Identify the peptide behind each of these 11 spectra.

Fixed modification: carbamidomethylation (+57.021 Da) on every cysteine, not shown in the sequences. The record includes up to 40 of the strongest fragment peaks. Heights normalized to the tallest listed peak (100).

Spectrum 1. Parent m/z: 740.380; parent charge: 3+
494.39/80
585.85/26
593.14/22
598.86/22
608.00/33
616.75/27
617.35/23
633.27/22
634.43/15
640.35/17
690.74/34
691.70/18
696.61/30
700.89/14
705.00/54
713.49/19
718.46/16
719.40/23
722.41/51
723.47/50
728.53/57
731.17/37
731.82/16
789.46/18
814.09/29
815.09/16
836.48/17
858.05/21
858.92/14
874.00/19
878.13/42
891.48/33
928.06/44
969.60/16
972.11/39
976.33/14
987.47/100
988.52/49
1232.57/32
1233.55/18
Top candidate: KYLSTPQGTAGQPTGVETVER (confidence 90%)
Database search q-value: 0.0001
Matched peaks: 633.27 = y5, 789.46 = y7, 987.47 = y9, 494.39 = y9(2+), 814.09 = y16(2+), 593.14 = b5, 976.33 = b9, 1232.57 = b12, 616.75 = b12(2+), 608.00 = b12-18(2+), 988.52 = y9 iso1, 1233.55 = b12 iso1

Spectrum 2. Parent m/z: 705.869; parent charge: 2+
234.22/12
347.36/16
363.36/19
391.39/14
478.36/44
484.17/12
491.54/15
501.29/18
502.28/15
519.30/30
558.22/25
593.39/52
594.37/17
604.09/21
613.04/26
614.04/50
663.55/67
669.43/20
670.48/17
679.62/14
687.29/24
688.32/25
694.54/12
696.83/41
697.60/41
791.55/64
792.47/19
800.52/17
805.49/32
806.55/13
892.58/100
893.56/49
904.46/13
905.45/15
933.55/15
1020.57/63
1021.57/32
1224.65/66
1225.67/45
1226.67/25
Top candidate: SVGFQSVLDMLSK (confidence 99%)
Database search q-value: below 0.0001; Protein: DZIP3-like HEPN domain-containing protein (A0A8W8JX10); Protein positions: 616-628; Protein's organism: Magallana gigas
Matched peaks: 234.22 = y2, 347.36 = y3, 478.36 = y4, 593.39 = y5, 805.49 = y7, 892.58 = y8, 1020.57 = y9, 1224.65 = y11, 613.04 = y11(2+), 391.39 = b4, 519.30 = b5, 933.55 = b9, 604.09 = y11-18(2+), 501.29 = b5-18, 687.29 = b7-18, 688.32 = b7-17, 800.52 = b8-18, 696.83 = precursor-18(2+), 594.37 = y5 iso1, 806.55 = y7 iso1, 893.56 = y8 iso1, 1021.57 = y9 iso1, 1225.67 = y11 iso1

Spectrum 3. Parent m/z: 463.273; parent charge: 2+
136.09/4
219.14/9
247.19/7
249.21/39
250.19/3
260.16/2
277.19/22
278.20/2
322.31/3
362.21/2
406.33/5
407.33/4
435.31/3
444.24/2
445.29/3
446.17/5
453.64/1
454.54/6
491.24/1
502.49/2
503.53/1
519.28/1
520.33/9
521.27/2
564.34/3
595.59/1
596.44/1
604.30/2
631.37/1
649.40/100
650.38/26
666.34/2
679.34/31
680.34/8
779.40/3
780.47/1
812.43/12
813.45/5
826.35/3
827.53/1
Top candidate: LYELFIK (confidence 99%)
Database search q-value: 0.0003
Matched peaks: 520.33 = y4, 649.40 = y5, 812.43 = y6, 277.19 = b2, 406.33 = b3, 519.28 = b4, 666.34 = b5, 779.40 = b6, 631.37 = y5-18, 249.21 = a2, 136.09 = imm. Y, 521.27 = y4 iso1, 650.38 = y5 iso1, 780.47 = b6 iso1, 813.45 = y6 iso1

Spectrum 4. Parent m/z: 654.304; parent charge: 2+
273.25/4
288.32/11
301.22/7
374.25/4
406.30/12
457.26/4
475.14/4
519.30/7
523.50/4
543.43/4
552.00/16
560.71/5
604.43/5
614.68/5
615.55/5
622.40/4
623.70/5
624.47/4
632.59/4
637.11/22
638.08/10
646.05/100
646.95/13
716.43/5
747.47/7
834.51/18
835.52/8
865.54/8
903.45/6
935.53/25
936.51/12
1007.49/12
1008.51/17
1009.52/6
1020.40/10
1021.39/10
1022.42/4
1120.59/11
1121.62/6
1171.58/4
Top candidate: HYYETNPDLR (confidence 90%)
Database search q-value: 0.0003
Matched peaks: 288.32 = y2, 1007.49 = y8, 301.22 = b2, 1020.40 = b8, 273.25 = a2

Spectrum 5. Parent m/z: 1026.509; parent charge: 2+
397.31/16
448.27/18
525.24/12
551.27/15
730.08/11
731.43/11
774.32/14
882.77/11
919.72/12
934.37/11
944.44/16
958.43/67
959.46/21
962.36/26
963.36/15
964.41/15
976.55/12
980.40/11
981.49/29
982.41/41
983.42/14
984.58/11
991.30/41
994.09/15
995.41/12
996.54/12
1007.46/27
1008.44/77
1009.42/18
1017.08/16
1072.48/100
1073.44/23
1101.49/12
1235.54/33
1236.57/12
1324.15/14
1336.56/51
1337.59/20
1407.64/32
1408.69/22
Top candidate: SESIEVATYNPSSGLQLEK (confidence 90%)
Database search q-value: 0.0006; Protein: Metabotropic glutamate receptor 2 (CGI_10007225, K1QQK5); Protein positions: 397-415; Protein's organism: Magallana gigas
Matched peaks: 774.32 = y7, 958.43 = y9, 1072.48 = y10, 1235.54 = y11, 1336.56 = y12, 1407.64 = y13, 980.40 = b9, 962.36 = b9-18, 959.46 = y9 iso1, 963.36 = b9-18 iso1, 1073.44 = y10 iso1, 1236.57 = y11 iso1, 1337.59 = y12 iso1, 1408.69 = y13 iso1

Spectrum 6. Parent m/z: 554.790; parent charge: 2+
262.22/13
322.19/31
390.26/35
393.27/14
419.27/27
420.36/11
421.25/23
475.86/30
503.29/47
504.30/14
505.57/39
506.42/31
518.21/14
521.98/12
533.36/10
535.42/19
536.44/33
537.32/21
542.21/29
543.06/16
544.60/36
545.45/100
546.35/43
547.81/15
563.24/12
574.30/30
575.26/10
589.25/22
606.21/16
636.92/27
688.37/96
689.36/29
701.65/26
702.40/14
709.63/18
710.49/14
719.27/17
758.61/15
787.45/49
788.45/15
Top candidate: TGYVNAIQSR (confidence 99%)
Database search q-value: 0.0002
Matched peaks: 262.22 = y2, 390.26 = y3, 503.29 = y4, 574.30 = y5, 688.37 = y6, 787.45 = y7, 475.86 = y8(2+), 322.19 = b3, 421.25 = b4, 606.21 = b6, 719.27 = b7, 518.21 = b5-17, 589.25 = b6-17, 393.27 = a4, 545.45 = precursor-18(2+), 575.26 = y5 iso1, 689.36 = y6 iso1, 788.45 = y7 iso1

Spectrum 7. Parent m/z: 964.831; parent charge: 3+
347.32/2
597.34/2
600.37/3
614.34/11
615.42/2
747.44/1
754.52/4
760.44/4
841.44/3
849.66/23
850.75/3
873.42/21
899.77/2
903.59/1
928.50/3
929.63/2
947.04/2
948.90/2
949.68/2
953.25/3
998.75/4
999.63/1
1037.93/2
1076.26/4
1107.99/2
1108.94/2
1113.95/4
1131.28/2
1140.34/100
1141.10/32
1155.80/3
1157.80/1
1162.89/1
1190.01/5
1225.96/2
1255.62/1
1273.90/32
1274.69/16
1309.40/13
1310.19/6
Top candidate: FQAPAVPSVVVTPGAEYTDIELTGM(ox)RK (confidence 90%)
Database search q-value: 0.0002
Matched peaks: 600.37 = y16(3+), 948.90 = y17(2+), 998.75 = y18(2+), 1140.34 = y21(2+), 1190.01 = y22(2+), 1273.90 = y24(2+), 1309.40 = y25(2+), 873.42 = y25(3+), 347.32 = b3, 614.34 = b6, 615.42 = b6 iso1

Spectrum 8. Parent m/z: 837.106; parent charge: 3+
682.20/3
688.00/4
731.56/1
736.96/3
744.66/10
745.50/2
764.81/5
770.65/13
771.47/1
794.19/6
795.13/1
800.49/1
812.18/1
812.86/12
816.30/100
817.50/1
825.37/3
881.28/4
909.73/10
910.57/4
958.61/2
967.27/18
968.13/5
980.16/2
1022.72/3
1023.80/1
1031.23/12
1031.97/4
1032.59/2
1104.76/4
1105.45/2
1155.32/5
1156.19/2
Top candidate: TVTFQDGSSVPYTSLVIATGGRPR (confidence 90%)
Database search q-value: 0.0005
Matched peaks: 744.66 = y14(2+), 794.19 = y15(2+), 881.28 = y17(2+), 909.73 = y18(2+), 967.27 = y19(2+), 1031.23 = y20(2+), 1104.76 = y21(2+), 1155.32 = y22(2+), 770.65 = y22(3+)

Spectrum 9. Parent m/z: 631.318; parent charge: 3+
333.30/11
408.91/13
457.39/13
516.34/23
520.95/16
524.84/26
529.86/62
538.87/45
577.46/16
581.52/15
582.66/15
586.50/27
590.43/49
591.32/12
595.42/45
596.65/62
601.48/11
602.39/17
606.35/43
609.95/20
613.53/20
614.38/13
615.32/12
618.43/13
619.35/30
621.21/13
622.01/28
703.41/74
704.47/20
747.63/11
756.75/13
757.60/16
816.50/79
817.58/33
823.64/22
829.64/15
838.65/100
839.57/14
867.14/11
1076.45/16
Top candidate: TDYSTHGQSVIIDNTLK (confidence 90%)
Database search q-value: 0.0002; Protein: Methyltransferase FkbM domain-containing protein (A0A8W8KZ75); Protein positions: 120-136; Protein's organism: Magallana gigas
Matched peaks: 590.43 = y5, 703.41 = y6, 816.50 = y7, 408.91 = y7(2+), 838.65 = y15(2+), 1076.45 = b10, 538.87 = b10(2+), 595.42 = b11(2+), 829.64 = y15-18(2+), 529.86 = b10-18(2+), 586.50 = b11-18(2+), 591.32 = y5 iso1, 704.47 = y6 iso1, 817.58 = y7 iso1

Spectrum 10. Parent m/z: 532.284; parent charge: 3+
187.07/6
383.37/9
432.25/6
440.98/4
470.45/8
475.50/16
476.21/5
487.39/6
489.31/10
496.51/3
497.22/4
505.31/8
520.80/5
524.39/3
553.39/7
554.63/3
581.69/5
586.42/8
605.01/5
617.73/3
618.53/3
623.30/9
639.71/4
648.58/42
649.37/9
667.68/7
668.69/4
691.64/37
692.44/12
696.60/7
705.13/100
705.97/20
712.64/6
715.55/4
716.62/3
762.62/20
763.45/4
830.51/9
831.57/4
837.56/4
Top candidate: ADISHLQDEVNLLK (confidence 99%)
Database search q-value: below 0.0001
Matched peaks: 487.39 = y4, 586.42 = y5, 715.55 = y6, 830.51 = y7, 605.01 = y10(2+), 648.58 = y11(2+), 705.13 = y12(2+), 762.62 = y13(2+), 187.07 = b2, 524.39 = b5, 383.37 = b7(2+), 440.98 = b8(2+), 505.31 = b9(2+), 470.45 = y12(3+) or y4-17, 831.57 = y7 iso1

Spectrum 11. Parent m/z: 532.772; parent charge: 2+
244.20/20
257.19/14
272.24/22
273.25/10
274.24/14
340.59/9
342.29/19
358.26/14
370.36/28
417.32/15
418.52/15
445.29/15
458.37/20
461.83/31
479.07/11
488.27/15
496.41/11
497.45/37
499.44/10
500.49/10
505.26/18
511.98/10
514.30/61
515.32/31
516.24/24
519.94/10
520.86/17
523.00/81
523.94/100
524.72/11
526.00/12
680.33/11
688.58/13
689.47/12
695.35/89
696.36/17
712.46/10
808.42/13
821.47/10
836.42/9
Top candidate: AANLYSSNPK (confidence 99%)
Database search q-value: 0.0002
Matched peaks: 244.20 = y2, 358.26 = y3, 445.29 = y4, 695.35 = y6, 808.42 = y7, 461.83 = y8(2+), 497.45 = y9(2+), 257.19 = b3, 370.36 = b4, 821.47 = b8, 342.29 = a4, 523.94 = precursor-18(2+), 696.36 = y6 iso1

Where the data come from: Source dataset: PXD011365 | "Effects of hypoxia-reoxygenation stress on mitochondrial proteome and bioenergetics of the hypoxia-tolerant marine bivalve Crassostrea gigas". The biological source of the sample is Magallana gigas. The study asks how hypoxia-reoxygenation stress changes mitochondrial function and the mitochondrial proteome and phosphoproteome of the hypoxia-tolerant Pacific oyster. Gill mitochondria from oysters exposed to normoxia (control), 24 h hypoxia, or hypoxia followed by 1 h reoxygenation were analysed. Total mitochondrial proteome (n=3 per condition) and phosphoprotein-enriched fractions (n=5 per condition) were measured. Digestion protease: trypsin. The fragment scans are low resolution (about ±0.5 m/z).